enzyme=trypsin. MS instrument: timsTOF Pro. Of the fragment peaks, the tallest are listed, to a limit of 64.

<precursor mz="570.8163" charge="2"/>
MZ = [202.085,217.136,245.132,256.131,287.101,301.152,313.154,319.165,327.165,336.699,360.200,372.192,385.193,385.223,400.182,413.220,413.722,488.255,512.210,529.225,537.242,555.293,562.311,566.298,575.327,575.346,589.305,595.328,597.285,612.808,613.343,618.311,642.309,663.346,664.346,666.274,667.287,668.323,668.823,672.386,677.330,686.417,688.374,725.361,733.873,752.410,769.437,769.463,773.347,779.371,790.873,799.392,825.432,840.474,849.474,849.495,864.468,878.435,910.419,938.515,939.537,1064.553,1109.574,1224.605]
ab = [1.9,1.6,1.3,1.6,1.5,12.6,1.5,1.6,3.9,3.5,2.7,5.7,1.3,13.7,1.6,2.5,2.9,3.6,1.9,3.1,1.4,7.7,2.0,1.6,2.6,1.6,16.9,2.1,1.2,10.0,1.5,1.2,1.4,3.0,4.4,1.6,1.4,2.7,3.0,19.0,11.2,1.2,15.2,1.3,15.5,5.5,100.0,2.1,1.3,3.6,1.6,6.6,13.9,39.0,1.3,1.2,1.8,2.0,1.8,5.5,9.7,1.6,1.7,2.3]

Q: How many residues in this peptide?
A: Residues: 10.

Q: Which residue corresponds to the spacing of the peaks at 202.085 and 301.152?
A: The residue matching the gap of 99.067 is valine (V), residue mass 99.068.

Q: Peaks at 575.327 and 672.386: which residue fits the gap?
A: The difference is 97.059, which corresponds to proline (P), residue mass 97.053.

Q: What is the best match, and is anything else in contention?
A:
#1 SNVAPPC[Propionamide]ILR: 0.99

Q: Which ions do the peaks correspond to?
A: 202.085 b2 | 301.152 b3 | 336.699 y5++ | 372.192 b4 | 385.193 internal PC[Propionamide]I | 385.223 y6++ | 566.298 b6 | 575.327 y4 | 595.328 internal PPC[Propionamide]IL | 672.386 y5 | 752.410 y6-NH3 | 769.437 y6 | 840.474 y7 | 939.537 y8

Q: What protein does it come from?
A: Microtubule-associated protein RP/EB family member 3 (MAPRE3, Q9UPY8), residues 176 to 185.

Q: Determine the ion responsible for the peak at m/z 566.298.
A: The identity of the m/z 566.298 peak is b6: the first 6 residues (SNVAPP), charge 1+.